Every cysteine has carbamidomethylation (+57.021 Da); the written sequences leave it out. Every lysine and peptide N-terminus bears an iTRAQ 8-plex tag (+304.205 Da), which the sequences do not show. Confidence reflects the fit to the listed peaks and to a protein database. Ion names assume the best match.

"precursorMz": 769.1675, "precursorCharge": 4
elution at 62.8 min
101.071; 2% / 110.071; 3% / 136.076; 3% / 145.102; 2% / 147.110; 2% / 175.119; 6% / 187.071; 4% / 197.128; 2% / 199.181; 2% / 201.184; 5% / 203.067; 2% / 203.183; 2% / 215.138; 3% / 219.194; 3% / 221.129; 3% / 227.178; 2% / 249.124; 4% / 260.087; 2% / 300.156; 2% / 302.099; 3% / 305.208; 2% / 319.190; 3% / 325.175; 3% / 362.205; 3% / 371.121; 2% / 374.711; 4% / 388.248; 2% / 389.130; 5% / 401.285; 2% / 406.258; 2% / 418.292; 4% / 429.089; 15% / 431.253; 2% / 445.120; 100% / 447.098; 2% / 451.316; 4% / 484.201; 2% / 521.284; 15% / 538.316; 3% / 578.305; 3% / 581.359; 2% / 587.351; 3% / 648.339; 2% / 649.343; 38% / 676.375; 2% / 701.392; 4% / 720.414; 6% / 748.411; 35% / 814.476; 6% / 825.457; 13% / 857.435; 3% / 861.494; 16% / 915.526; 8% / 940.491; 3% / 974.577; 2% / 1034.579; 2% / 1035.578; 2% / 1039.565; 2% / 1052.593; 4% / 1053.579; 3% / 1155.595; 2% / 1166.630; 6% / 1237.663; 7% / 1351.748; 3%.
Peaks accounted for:
m/z 175.119: y1+ +R
m/z 401.285: y3+ +IL
m/z 587.351: y5+ +GE
m/z 701.392: y6+ +N
m/z 814.476: y7+ +L
m/z 915.526: y8+ +T
m/z 1052.593: y9+ +H
m/z 1166.630: y10+ +N
m/z 1237.663: y11+ +A
m/z 406.258: b1+ +T
m/z 521.284: b2+ +D
m/z 649.343: b3+ +Q
m/z 748.411: b4+ +V
m/z 861.494: b5+ +L
m/z 974.577: b6+ +L
m/z 1034.579: y9-H2O+
m/z 940.491: y17-H2O++
m/z 720.414: a4+
m/z 187.071: GE internal
m/z 197.128: IT-H2O internal
m/z 199.181: LL-CO internal
m/z 203.067: SD internal
m/z 215.138: IT internal
m/z 221.129: TF-CO internal
m/z 227.178: LL internal
m/z 249.124: TF internal
m/z 260.087: SDG internal
m/z 300.156: GEI internal
m/z 302.099: DGE internal
m/z 362.205: ITF internal
m/z 389.130: SDGE internal
m/z 101.071: Q immonium
m/z 110.071: H immonium
m/z 305.208: tag ion
m/z 1035.578: y9-H2O+ iso1
Leading candidate: TDQVLLSDGEITFLANHTLNGEILR
Certainty: confident
Other possibilities: n/a
Modifications: only the fixed ones
Formula: C128[13C]7H221N36[15N]O44
Calculated monoisotopic mass: 3072.6398 Da
Mass error: +0.3 ppm
Matched intensity: 52%
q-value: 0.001
Neutral mass: 3072.641 Da
Order not fixed by the main ion series: S7-L14, G21-E22

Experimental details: Species of origin: Rattus rattus. Sample details: material: INS-1E insulinoma cells; strain: INS-1E. Proteins were subjected to digestion with trypsin. Mass spectrometer LTQ Orbitrap Velos, fragmentation HCD.